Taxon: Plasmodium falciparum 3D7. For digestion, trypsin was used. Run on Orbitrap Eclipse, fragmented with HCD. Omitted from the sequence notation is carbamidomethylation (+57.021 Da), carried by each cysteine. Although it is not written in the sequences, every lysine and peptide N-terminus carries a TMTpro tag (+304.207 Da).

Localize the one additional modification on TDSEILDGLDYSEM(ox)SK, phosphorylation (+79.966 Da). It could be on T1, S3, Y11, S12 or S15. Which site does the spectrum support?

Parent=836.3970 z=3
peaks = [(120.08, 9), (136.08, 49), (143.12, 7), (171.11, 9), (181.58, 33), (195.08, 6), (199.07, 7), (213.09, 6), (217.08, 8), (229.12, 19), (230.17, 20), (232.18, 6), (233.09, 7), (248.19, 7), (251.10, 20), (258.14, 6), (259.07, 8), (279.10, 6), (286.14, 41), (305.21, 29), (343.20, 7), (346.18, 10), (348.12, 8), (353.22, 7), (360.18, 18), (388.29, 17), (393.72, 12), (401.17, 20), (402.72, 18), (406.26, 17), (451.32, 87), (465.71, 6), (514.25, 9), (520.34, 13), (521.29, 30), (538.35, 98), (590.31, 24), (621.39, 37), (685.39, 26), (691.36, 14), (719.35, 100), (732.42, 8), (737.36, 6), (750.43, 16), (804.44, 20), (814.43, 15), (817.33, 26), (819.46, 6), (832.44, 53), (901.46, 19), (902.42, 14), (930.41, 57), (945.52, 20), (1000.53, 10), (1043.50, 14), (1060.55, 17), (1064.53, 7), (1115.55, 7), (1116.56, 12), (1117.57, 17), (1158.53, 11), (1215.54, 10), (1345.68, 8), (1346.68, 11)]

The evidence from b1 at 406.26 and b2 at 521.29 fits S3 and not T1. b4 at 817.33, b5 at 930.41 and b6 at 1043.50 can be matched with the modification on S3, but not with it on Y11. ion(s): b4 at 817.33, b5 at 930.41 and b6 at 1043.50 | fits: S3 | does not fit: S12. S3 carries the modification: TDS(ph)EILDGLDYSEM(ox)SK.

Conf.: 0.99
Fragment ions:
m/z 136.08: immonium Y
m/z 143.12: int. GL-CO
m/z 171.11: int. GL
m/z 199.07: int. SE-H2O
m/z 217.08: int. SE
m/z 229.12: int. LD
m/z 233.09: int. YS-H2O
m/z 251.10: int. YS
m/z 279.10: int. DY
m/z 286.14: int. LDG
m/z 305.21: whole tag
m/z 343.20: y3^2
m/z 401.17: int. DGLD
m/z 406.26: b1
m/z 451.32: y1
m/z 520.34: y2-H2O
m/z 521.29: b2
m/z 538.35: y2
m/z 590.31: b3-H3PO4
m/z 621.39: y3-CH4SO
m/z 685.39: y3
m/z 719.35: b4-H3PO4
m/z 750.43: y4-CH4SO
m/z 814.43: y4
m/z 817.33: b4
m/z 832.44: b5-H3PO4
m/z 901.46: y5
m/z 902.42: a5
m/z 930.41: b5
m/z 945.52: b6-H3PO4
m/z 1000.53: y6-CH4SO
m/z 1043.50: b6
m/z 1060.55: b7-H3PO4
m/z 1064.53: y6
m/z 1115.55: y7-CH4SO
m/z 1117.57: b8-H3PO4
m/z 1158.53: b7
m/z 1215.54: b8
m/z 1345.68: b10-H3PO4
m/z 1346.68: b10-H3PO4 M+1